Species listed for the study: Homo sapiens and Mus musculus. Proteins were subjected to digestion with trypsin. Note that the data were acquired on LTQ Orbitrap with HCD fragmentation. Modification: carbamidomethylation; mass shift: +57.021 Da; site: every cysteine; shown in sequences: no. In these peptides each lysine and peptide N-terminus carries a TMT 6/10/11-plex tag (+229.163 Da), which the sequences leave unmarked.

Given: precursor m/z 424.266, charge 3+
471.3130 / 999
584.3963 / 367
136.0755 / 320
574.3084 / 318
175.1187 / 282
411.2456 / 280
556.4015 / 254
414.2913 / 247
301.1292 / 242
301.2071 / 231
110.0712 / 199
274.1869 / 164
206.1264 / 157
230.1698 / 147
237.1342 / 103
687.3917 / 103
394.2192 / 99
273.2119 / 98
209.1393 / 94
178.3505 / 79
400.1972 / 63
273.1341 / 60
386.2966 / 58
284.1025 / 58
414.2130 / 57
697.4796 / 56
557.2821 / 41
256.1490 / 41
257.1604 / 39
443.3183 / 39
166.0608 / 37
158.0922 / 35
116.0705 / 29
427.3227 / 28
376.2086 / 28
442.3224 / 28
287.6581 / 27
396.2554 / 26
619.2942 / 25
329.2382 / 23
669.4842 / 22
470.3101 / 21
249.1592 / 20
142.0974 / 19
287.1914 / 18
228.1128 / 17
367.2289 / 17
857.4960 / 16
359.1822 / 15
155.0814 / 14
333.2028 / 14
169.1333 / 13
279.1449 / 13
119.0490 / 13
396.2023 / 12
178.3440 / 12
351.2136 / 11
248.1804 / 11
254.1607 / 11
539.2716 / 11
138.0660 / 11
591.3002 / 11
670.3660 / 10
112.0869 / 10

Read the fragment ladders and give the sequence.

With m/z 424.266 and charge 3+, the precursor has a neutral mass of 1269.776 Da.

Here is the y series, read from the C-terminus and starting from water plus a proton (19.018):
y1 175.1187: +156.1009 = R
y2 274.1869: +99.0682 = V
y3 411.2456: +137.0587 = H
y4 574.3084: +163.0628 = Y
y5 687.3917: +113.0833 = L/I
y7 857.4960: +170.1043 = maybe A + V, or G + L/I; order not shown
Difference between MH+ and the last y ion: 413.29 = maybe A + L/I, after taking off the terminal +229.16; order not shown

b series, reading in from the N-terminus, initial value a proton (1.007):
b1 301.2071: +300.1998 = A with the terminal +229.16
b2 414.2913: +113.0842 = L/I
b3 471.3130: +57.0217 = G
b4 584.3963: +113.0833 = L/I
b5 697.4796: +113.0833 = L/I

The sequence assigned to this spectrum is ALGLLYHVR, and its computed mass is 1269.776 Da. Note that the steps do not separate L from I.

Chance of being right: 0.99
Matched peaks:
175.1187: y1
274.1869: y2
411.2456: y3
206.1264: y3++
574.3084: y4
287.6581: y4++
687.3917: y5
857.4960: y7
301.2071: b1
414.2913: b2
471.3130: b3
584.3963: b4
697.4796: b5
158.0922: y1-NH3
257.1604: y2-NH3
394.2192: y3-NH3
557.2821: y4-NH3
279.1449: y4-NH3++
670.3660: y5-NH3
273.2119: a1
386.2966: a2
443.3183: a3
556.4015: a4
669.4842: a5
209.1393: internal HV-CO
237.1342: internal HV
273.1341: internal YH-CO
301.1292: internal YH
400.1972: internal YHV
414.2130: internal LYH
110.0712: immonium H
112.0869: immonium R-NH3
136.0755: immonium Y
230.1698: tag ion